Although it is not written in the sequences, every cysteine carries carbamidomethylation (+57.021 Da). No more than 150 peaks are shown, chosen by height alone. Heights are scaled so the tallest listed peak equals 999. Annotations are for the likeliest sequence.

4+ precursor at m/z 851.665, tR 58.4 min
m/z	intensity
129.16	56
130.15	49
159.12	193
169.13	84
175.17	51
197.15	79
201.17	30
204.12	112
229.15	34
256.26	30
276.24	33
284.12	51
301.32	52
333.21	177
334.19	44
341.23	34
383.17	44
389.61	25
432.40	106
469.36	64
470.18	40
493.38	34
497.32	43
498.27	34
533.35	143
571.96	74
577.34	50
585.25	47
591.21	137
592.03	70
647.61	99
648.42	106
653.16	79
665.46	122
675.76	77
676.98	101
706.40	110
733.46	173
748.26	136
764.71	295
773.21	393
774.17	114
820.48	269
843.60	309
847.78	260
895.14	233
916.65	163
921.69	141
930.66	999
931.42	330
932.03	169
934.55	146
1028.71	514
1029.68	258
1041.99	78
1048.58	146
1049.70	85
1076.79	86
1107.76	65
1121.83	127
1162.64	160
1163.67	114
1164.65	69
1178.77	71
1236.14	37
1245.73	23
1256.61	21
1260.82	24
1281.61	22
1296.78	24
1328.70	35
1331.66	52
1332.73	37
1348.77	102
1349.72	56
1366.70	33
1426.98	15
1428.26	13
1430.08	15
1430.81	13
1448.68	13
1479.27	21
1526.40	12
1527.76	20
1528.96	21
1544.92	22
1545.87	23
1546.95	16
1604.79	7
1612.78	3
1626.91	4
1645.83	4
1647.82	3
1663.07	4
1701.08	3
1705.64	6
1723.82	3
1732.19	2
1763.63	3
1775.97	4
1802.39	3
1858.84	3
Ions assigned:
175.17,y1 +R
276.24,y2 +T
333.21,y3 +G
432.40,y4 +V
533.35,y5 +T
733.46,y7 +SL
820.48,y8 +S
934.55,y9 +N
1048.58,y10 +N
1162.64,y11 +N
1348.77,y12 +W
1544.92,y14 +PV
773.21,y14 2+
256.26,b2 +VR
469.36,b9 2+
1328.70,b12 +PFF
895.14,b17 2+
930.66,b18 2+ +A
1028.71,b20 2+ +PV
1121.83,b21 2+ +W
748.26,b21 3+
1178.77,b22 2+ +N
1331.66,y12-NH3
706.40,b13-H2O 2+
921.69,b18-H2O 2+
591.21,b11 2+ or b17-H2O 3+
159.12,imm W
1049.70,y10 isotope
1163.67,y11 isotope
1332.73,y12-NH3 isotope
1349.72,y12 isotope
1545.87,y14 isotope
Candidate sequences: {"VRPSSAHDSPFFTTNSGAPVWNNNSSLTVGTR": "firm, 99%"}
Modified residues: none; Matched intensity: 54%; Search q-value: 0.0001; Residues whose order the peaks leave open: V1-R2, P3-S9, P10-F12, T13-G17, P19-V20, S26-L27

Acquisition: This one is from Arabidopsis thaliana. The sample: material: seedlings; time: 10 days old. Peptides were generated by digestion with trypsin. Instrument: Orbitrap Fusion. Low-resolution MS/MS; allow 0.5 m/z on fragment masses.